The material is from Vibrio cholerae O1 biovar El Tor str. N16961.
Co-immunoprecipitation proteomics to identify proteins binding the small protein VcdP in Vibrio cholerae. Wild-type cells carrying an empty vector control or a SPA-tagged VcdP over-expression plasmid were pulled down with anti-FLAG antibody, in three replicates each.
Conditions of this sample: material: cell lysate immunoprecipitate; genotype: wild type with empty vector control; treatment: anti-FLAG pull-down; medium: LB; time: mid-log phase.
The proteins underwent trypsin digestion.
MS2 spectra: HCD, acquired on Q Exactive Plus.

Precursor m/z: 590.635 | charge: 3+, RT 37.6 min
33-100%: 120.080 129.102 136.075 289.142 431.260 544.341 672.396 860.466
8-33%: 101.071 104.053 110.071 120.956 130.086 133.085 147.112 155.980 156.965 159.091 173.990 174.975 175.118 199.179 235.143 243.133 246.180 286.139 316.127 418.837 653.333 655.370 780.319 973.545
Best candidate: VYANSDFIGMQLGGAVK 90%
Mods: none | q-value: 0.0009 | Organism: Vibrio cholerae | Neutral mass: 1768.883 Da
Matched peaks:
* 147.112 = y1+
* 246.180 = y2+
* 431.260 = y5+
* 544.341 = y6+
* 672.396 = y7+
* 860.466 = y9+
* 973.545 = y10+
* 129.102 = y1-H2O+
* 130.086 = y1-NH3+
* 655.370 = y7-NH3+
* 653.333 = y13-NH3++
* 780.319 = b7-NH3+
* 235.143 = a2+
* 101.071 = immonium Q
* 104.053 = immonium M
* 120.080 = immonium F
* 136.075 = immonium Y